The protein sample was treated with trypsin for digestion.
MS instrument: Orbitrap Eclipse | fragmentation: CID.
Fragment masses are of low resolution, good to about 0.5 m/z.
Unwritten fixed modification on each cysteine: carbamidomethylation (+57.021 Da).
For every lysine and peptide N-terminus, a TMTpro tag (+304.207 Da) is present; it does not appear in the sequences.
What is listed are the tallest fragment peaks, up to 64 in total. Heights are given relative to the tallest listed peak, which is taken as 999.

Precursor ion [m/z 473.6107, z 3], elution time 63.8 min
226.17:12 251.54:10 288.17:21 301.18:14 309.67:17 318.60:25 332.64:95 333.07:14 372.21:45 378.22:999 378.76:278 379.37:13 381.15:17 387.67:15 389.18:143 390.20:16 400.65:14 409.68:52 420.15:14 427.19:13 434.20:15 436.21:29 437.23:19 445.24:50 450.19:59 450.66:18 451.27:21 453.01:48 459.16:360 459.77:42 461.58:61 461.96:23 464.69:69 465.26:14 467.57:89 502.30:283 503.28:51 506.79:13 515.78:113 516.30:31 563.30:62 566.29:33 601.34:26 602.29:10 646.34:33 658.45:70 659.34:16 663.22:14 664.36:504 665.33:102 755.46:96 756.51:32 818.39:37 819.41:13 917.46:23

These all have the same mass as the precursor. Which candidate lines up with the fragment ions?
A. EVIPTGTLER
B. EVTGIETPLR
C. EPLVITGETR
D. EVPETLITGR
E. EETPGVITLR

Candidate E.

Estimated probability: 99%
Matched peaks: y2 288.17 | b3++ 332.64 | y3-NH3 372.21 | y7++ 378.22 | y3 389.18 | y3 iso1 390.20 | b5++ 409.68 | b6-H2O++ 450.19 | b6++ 459.16 | prec-H2O+++ 467.57 | y4 502.30 | y4 iso1 503.28 | b7++ 515.78 | b2 563.30 | b8++ 566.29 | y5 601.34 | y5 iso1 602.29 | b3-H2O 646.34 | y6 658.45 | y6 iso1 659.34 | b3 664.36 | b3 iso1 665.33 | y7 755.46 | y7 iso1 756.51 | b5 818.39 | b5 iso1 819.41 | b6 917.46